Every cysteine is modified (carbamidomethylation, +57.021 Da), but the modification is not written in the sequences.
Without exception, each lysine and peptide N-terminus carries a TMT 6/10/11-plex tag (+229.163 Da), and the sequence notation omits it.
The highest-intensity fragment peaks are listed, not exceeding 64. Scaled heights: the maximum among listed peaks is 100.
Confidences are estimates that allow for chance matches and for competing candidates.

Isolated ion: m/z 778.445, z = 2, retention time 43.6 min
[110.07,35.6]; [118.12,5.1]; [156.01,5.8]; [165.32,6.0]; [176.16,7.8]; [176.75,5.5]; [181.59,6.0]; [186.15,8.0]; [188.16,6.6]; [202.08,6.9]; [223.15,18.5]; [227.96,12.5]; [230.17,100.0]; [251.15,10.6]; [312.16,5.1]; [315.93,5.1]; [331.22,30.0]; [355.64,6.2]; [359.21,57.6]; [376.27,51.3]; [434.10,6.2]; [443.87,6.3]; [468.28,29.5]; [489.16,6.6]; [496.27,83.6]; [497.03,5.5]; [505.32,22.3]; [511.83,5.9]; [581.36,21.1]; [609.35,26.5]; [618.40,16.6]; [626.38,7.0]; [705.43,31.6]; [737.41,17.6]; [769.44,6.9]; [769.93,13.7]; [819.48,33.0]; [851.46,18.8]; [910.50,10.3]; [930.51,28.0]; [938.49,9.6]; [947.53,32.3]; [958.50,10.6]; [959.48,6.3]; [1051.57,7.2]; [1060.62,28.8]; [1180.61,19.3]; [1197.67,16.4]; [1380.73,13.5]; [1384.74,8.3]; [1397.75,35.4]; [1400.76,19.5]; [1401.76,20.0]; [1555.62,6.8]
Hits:
1. EHIQNSLEK [99%]
Elemental formula: C62[13C]8H116N16[15N]2O21
Calculated mass: 1554.8772 Da
Matched intensity: 77%
Observed mass: 1554.875 Da
Stretches of unproven order: none
Interpreted peaks: 110.07 is H immonium, 202.08 is NS internal, 223.15 is HI-CO internal, 230.17 is whole tag, 251.15 is HI internal, 331.22 is a1, 359.21 is b1, 376.27 is y1, 468.28 is a2, 496.27 is b2, 505.32 is y2, 581.36 is a3, 609.35 is b3, 618.40 is y3, 705.43 is y4, 737.41 is b4, 769.44 is precursor-H2O++, 769.93 is precursor-NH3++, 819.48 is y5, 851.46 is b5, 910.50 is a6, 930.51 is y6-NH3, 938.49 is b6, 947.53 is y6, 1051.57 is b7, 1060.62 is y7, 1180.61 is b8, 1197.67 is y8

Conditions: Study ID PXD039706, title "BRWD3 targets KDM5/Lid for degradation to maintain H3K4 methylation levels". The sample derives from Drosophila melanogaster. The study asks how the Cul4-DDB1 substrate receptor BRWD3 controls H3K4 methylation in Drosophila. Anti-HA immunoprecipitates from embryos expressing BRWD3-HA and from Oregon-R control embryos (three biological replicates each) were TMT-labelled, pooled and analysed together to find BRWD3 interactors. Recorded for this sample: material: embryos; time: 18-24 h after egg laying; extract: anti-HA immunoprecipitation; mixed conditions: BRWD3-HA IP and Oregon-R control IP, 3 replicates each. enzyme=trypsin. These are HCD spectra acquired on Orbitrap Fusion.